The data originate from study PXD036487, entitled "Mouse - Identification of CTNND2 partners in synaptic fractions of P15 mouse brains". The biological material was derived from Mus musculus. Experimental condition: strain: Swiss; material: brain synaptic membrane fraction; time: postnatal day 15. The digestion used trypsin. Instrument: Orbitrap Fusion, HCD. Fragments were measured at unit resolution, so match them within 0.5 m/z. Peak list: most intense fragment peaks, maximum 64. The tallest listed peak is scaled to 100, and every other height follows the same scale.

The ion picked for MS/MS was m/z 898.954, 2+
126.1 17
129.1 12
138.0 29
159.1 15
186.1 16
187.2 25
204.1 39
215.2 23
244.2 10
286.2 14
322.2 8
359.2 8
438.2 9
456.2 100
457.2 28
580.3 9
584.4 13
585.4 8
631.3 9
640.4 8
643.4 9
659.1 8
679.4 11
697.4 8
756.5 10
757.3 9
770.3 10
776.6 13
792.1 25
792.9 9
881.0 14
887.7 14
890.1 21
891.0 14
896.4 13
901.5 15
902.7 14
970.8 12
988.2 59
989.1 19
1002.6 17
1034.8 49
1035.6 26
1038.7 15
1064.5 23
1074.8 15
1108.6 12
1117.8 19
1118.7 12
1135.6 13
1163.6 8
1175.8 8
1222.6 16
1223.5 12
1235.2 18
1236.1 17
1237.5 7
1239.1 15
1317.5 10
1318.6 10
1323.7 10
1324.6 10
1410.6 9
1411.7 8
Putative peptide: TLATSTSAYMWKPPSR
Confidence in the match: high
Mods: none | Bonds covered: 12 of 15 | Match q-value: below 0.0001 | Protein: FYVE and coiled-coil domain-containing protein 1 (Fyco1, Q8VDC1) | Location: 182-197 | Species: Mus musculus | Measured neutral mass: 1795.893 Da
Annotated peaks: Imm-W (159.1) | a2 (187.2) | b2 (215.2) | y2-H2O (244.2) | b3 (286.2) | y3 (359.2) | y4-H2O (438.2) | y4 (456.2) | y4 iso1 (457.2) | y5 (584.4) | y13^2 (756.5) | y6 (770.3) | y14^2 (792.1) | p-H2O^2 (890.1) | b9 (896.4) | y7 (901.5) | y8 (1064.5) | y9 (1135.6) | y10 (1222.6) | y10 iso1 (1223.5) | y11 (1323.7) | y12 (1410.6) | y12 iso1 (1411.7)